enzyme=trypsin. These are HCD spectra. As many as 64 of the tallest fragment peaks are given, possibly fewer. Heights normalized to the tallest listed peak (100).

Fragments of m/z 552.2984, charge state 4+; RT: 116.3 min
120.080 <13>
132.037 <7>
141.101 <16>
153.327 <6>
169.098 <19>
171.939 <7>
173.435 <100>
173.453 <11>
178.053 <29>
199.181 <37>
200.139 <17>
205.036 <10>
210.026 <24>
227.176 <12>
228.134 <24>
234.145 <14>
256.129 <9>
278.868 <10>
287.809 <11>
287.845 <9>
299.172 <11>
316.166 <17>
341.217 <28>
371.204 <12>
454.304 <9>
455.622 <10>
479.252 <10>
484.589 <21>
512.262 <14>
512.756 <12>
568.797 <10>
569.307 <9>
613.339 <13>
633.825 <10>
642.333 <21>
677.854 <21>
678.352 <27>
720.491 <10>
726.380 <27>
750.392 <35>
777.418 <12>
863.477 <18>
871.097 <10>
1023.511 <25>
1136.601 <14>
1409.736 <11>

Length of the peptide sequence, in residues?
19 amino acid residues.

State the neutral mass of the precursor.
From (m/z − 1.00728) × 4 we get 2205.164 Da.

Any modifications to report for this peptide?
Yes, it has carbamidomethylation on C12.

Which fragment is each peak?
234.145 -> y2 +SK, 371.204 -> y3 +H, 613.339 -> y5 +EL, 750.392 -> y6 +H, 863.477 -> y7 +L, 1023.511 -> y8 +C[Carbamidomethyl], 512.262 -> y8²⁺, 1136.601 -> y9 +L, 568.797 -> y9²⁺, 642.333 -> y10²⁺ +F, 677.854 -> y11²⁺ +A, 726.380 -> y12²⁺ +P, 484.589 -> y12³⁺, 227.176 -> b2 +LI, 341.217 -> b3 +N, 454.304 -> b4 +L, 633.825 -> y10-NH3²⁺, 199.181 -> a2, 141.101 -> PA-CO internal, 169.098 -> PA internal, 200.139 -> IN-CO internal, 228.134 -> IN internal, 299.172 -> NLA internal, 316.166 -> PAF internal, 120.080 -> imm(F), 678.352 -> y11²⁺ isotope

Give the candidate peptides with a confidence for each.
* LINLAETPAFLC[Carbamidomethyl]LHELHSK: 0.99

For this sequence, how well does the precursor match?
m/z (calc) = 552.2977; error = +1.3 ppm.

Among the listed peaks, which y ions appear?
y2, y3, y5, y6, y7, y8, y9, y10, y11 and y12.